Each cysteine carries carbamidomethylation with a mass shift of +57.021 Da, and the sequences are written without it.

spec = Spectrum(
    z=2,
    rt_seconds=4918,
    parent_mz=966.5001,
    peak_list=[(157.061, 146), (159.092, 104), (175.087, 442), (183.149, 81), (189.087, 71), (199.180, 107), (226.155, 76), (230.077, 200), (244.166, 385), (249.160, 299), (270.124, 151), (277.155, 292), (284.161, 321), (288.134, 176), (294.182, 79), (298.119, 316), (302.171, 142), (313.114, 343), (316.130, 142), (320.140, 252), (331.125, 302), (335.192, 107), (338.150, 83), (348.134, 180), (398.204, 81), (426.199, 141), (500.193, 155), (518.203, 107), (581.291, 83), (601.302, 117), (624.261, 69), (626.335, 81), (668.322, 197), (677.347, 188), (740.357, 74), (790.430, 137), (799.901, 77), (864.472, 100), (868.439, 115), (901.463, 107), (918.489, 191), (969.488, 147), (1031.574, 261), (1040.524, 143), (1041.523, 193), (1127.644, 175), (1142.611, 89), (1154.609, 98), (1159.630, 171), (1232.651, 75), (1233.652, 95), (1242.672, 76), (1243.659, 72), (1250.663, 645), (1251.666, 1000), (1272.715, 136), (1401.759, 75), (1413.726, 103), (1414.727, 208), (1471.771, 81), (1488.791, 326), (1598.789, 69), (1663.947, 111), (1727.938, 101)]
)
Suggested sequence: DNTISELQIQINDLTSK
Reliability: 0.99
Molecular formula: C81H138N22O32 | Intensity explained: 29% | Backbone bonds with an ion: 11 of 16 | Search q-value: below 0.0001 | Taxon: Entamoeba histolytica | Neutral mass: 1930.986 Da | Stretches of unproven order: D1-N2, N12-L14, T15-K17
Labelled peaks: 313.114 b3-18 | 1488.791 y13 | 284.161 internal-TIS-18 | 331.125 b3 | 1031.574 y9 | 230.077 b2 | 918.489 y8 | 677.347 y6 | 1159.630 y10 | 302.171 internal-TIS | 426.199 b4-18 | 790.430 y7 | 1272.715 y11 | 901.463 y8-17 | 335.192 y3 | 1142.611 y10-17 | 1471.771 y13-17 | 1401.759 y12

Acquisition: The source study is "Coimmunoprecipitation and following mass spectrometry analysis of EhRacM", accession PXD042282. The sample analysed here came from Entamoeba histolytica HM-1:IMSS. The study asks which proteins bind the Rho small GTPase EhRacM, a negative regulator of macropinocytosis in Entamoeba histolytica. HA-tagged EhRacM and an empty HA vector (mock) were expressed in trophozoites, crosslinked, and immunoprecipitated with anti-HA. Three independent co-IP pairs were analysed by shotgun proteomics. Recorded for this sample: strain: HM-1:IMSS; material: trophozoites; genotype: HA-EhRacM overexpression; treatment: DSP crosslinking; medium: BIS medium; extract: anti-HA co-immunoprecipitation eluate. The sample was digested using trypsin. MS used: Orbitrap Fusion Lumos.